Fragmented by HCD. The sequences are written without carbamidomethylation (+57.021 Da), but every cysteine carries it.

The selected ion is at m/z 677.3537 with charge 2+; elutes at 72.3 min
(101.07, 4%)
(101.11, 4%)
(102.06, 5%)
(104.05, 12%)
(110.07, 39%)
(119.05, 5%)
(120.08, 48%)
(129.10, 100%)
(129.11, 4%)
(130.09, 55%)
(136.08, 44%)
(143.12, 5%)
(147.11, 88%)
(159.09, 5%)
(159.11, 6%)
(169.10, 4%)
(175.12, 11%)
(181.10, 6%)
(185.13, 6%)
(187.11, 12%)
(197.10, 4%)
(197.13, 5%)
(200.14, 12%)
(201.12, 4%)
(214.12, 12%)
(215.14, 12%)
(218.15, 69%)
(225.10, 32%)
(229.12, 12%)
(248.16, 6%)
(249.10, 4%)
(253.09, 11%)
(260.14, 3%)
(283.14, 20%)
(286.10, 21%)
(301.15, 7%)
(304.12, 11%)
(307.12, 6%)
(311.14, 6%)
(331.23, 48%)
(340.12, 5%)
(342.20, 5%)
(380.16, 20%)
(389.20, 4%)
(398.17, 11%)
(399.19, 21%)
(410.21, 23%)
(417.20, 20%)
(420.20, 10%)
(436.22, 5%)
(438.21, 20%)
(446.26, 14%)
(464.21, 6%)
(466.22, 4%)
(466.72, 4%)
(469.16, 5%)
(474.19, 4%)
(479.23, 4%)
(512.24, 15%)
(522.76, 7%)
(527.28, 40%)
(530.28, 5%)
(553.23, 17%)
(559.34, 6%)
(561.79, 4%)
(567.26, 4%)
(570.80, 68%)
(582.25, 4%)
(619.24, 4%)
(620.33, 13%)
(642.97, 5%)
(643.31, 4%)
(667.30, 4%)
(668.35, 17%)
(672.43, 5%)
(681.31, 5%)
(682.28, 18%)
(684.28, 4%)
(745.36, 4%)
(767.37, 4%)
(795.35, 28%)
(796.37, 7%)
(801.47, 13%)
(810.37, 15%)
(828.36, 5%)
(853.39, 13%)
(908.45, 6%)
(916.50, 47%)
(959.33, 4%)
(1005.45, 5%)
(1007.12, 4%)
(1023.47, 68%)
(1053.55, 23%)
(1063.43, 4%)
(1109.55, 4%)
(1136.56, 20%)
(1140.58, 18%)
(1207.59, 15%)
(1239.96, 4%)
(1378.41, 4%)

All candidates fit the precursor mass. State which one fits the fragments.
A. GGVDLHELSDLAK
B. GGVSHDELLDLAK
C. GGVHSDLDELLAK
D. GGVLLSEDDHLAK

Choice B (GGVSHDELLDLAK). Matches (b and y ions) = 13 for A, 24 for B, 15 for C and 11 for D.

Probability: 0.99
Peak identities:
147.11  y1
218.15  y2
331.23  y3
446.26  y4
559.34  y5
672.43  y6
801.47  y7
916.50  y8
1053.55  y9
527.28  y9++
1140.58  y10
570.80  y10++
620.33  y11++
214.12  b3
301.15  b4
438.21  b5
553.23  b6
682.28  b7
795.35  b8
908.45  b9
1023.47  b10
512.24  b10++
1136.56  b11
1207.59  b12
129.10  y1-H2O
130.09  y1-NH3
200.14  y2-H2O
201.12  y2-NH3
561.79  y10-H2O++
283.14  b4-H2O
420.20  b5-H2O
410.21  a5
767.37  a8
668.35  precursor-H2O++
159.11  int VS-CO
169.10  int VS-H2O
185.13  int LA
187.11  int VS
197.10  int SH-CO
225.10  int SH
229.12  int LD
253.09  int HD
340.12  int SHD
342.20  int LLD
469.16  int SHDE
101.11  imm K
102.06  imm E
110.07  imm H